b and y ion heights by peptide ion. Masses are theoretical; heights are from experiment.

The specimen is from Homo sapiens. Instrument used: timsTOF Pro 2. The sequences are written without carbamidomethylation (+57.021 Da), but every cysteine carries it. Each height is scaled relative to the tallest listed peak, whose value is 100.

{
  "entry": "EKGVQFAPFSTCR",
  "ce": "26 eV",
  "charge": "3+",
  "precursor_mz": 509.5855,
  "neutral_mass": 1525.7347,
  "peaks": {"315.1663": [28, "b3"],"380.7030": [92, "b7²⁺"],"384.1789": [71, "y6²⁺"],"436.1973": [38, "y3"],"523.2293": [66, "y4"],"542.2933": [14, "b5"],"557.2609": [100, "y9²⁺"],"670.2977": [32, "y5"],"760.3988": [51, "b7"],"767.3505": [84, "y6"]}
}

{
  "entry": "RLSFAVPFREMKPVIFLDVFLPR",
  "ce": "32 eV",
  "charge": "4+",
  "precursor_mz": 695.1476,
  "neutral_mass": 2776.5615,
  "peaks": {"270.1924": [31, "b2"],"272.1717": [18, "y2"],"288.1686": [74, "b5²⁺"],"385.2558": [24, "y3"],"503.7896": [55, "y8²⁺"],"504.2929": [8, "b4"],"532.3242": [56, "y4"],"537.8140": [34, "b9²⁺"],"575.3300": [51, "b5"],"602.3353": [61, "b10²⁺"],"631.3926": [65, "y5"],"674.3984": [70, "b6"],"731.9030": [8, "b12²⁺"],"746.4196": [100, "y6"],"829.9636": [54, "b14²⁺"],"859.5036": [18, "y7"],"886.5056": [15, "b15²⁺"],"960.0399": [23, "b16²⁺"],"1006.5720": [20, "y8"],"1016.5818": [27, "b17²⁺"],"1052.5924": [17, "y17²⁺"],"1119.6561": [41, "y9"]}
}

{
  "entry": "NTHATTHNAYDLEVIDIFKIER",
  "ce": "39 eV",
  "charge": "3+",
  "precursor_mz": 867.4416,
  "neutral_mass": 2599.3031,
  "peaks": {"304.1616": [26, "y2"],"346.7081": [58, "y5²⁺"],"382.1777": [86, "b7²⁺"],"417.2456": [31, "y3"],"424.1939": [46, "b4"],"439.1992": [25, "b8²⁺"],"460.7636": [48, "y7²⁺"],"474.7177": [100, "b9²⁺"],"517.3057": [25, "y8²⁺"],"525.2416": [45, "b5"],"545.3406": [24, "y4"],"566.8398": [25, "y9²⁺"],"613.7629": [21, "b11²⁺"],"626.2892": [11, "b6"],"670.3049": [41, "b12²⁺"],"692.4090": [12, "y5"],"734.8262": [75, "b13²⁺"],"784.3604": [21, "b14²⁺"],"805.4930": [32, "y6"],"898.4159": [35, "b16²⁺"],"919.4883": [11, "y15²⁺"],"920.5200": [26, "y7"],"988.0178": [61, "y16²⁺"],"1033.6040": [11, "y8"],"1089.0656": [20, "y18²⁺"],"1092.5397": [26, "b19²⁺"],"1111.4916": [25, "b10"],"1132.6725": [12, "y9"],"1193.1135": [40, "y20²⁺"],"1213.6030": [58, "b21²⁺"],"1261.7151": [15, "y10"],"1567.7136": [23, "b14"]}
}

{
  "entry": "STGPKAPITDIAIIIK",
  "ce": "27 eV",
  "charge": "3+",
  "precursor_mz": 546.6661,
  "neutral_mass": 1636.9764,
  "peaks": {"320.1767": [57, "b7²⁺"],"486.3650": [41, "y4"],"542.2933": [46, "b6"],"557.4021": [76, "y5"],"576.8166": [89, "b12²⁺"],"670.4861": [100, "y6"],"725.4556": [19, "y14²⁺"],"752.4301": [78, "b8"],"785.5131": [65, "y7"],"886.5608": [24, "y8"],"1096.6976": [85, "y10"],"1167.7347": [50, "y11"]}
}

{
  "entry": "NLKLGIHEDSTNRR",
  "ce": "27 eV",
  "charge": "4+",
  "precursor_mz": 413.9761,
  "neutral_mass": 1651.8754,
  "peaks": {"317.1750": [100, "y5²⁺"],"331.2201": [22, "y2"],"374.6884": [9, "y6²⁺"],"439.2097": [64, "y7²⁺"],"507.7392": [64, "y8²⁺"],"592.7920": [94, "y10²⁺"],"633.3427": [43, "y5"],"649.3340": [68, "y11²⁺"],"748.3696": [9, "y6"]}
}